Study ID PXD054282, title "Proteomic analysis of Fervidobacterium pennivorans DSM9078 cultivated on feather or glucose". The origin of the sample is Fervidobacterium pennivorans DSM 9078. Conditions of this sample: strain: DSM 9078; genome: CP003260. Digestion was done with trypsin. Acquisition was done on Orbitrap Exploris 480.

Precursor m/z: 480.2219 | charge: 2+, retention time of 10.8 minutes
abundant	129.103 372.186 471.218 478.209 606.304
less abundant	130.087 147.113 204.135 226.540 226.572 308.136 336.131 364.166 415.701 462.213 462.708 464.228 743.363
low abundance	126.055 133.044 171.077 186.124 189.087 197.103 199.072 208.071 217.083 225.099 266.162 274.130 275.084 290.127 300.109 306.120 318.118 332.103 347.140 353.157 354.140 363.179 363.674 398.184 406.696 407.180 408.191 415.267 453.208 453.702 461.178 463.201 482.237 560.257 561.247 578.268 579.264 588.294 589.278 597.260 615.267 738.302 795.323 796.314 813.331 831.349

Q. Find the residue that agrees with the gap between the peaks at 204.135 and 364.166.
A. gap=160.031; residue=cysteine (C) with carbamidomethylation; residue mass=160.031

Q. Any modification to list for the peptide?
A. Yes. Present: carbamidomethylation on C6.

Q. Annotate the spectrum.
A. y1 = 147.113; y2 = 204.135; y3 = 364.166; y4 = 478.209; y5 = 606.304; y6 = 743.363; y6^2 = 372.186; y7^2 = 415.701; b2 = 217.083; b3 = 354.140; b4 = 482.237; b7 = 813.331; y1-H2O = 129.103; y1-NH3 = 130.087; y2-H2O = 186.124; y3-NH3 = 347.140; y4-NH3 = 461.178; y5-NH3 = 589.278; y6-NH3^2 = 363.674; y7-H2O^2 = 406.696; b2-H2O = 199.072; b3-H2O = 336.131; b4-H2O = 464.228; b5-H2O = 578.268; b5-NH3^2 = 290.127; b6-H2O = 738.302; b7-H2O = 795.323; b7-NH3 = 796.314; a2 = 189.087; prec-H2O^2 = 471.218; internal-SH-CO = 197.103; internal-SH = 225.099; internal-HK = 266.162; internal-NC[Carbamidomethyl] = 275.084; internal-NC[Carbamidomethyl]G = 332.103; imm. C(cam) = 133.044

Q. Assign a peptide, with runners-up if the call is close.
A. ESHKNC[Carbamidomethyl]GK [0.99]

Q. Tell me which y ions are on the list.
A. y1, y2, y3, y4, y5, y6 and y7.

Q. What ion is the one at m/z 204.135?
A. That peak, m/z 204.135, is y2: the last 2 residues (GK), charge 1+.

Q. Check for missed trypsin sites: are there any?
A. Total missed: 1 (after K4).